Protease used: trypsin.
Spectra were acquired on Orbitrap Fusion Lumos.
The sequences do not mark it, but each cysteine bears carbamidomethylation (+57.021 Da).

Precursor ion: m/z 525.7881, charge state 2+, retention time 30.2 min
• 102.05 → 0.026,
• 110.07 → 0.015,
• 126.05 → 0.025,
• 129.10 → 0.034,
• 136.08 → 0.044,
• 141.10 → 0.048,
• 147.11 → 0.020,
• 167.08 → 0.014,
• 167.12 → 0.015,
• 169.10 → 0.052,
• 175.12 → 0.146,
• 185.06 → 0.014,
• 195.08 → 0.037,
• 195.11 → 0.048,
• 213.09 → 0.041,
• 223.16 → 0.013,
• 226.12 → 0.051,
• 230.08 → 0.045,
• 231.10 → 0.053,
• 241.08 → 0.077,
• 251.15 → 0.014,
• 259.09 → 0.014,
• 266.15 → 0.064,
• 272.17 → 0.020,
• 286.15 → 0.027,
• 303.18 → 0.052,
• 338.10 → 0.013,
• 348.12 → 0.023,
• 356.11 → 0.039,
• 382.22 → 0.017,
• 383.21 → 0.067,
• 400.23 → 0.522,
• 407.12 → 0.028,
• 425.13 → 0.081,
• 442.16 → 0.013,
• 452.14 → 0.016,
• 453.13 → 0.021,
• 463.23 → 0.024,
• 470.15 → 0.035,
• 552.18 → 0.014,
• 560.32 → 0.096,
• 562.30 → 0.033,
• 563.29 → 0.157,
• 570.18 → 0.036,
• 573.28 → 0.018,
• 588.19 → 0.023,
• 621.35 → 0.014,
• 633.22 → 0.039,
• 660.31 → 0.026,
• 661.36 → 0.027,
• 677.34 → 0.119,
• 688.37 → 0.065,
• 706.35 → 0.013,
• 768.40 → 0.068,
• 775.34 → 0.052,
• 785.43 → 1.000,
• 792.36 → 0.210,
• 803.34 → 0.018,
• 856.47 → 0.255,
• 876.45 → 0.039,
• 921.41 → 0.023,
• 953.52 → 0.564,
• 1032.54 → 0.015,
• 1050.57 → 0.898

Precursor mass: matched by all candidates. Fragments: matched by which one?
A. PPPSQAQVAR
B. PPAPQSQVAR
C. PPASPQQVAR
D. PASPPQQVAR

Best fit: B
In terms of matched b and y ions, the counts are 6 for A, 10 for B, 8 for C and 5 for D.

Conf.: secure, 99%
Annotated peaks: 175.12 y1 | 560.32 y5 | 688.37 y6 | 785.43 y7 | 856.47 y8 | 953.52 y9 | 195.11 b2 | 266.15 b3 | 706.35 b7 | 876.45 b9 | 768.40 y7-NH3 | 167.12 a2 | 1050.57 prec | 141.10 internal PA-CO | 169.10 internal PA | 226.12 internal PQ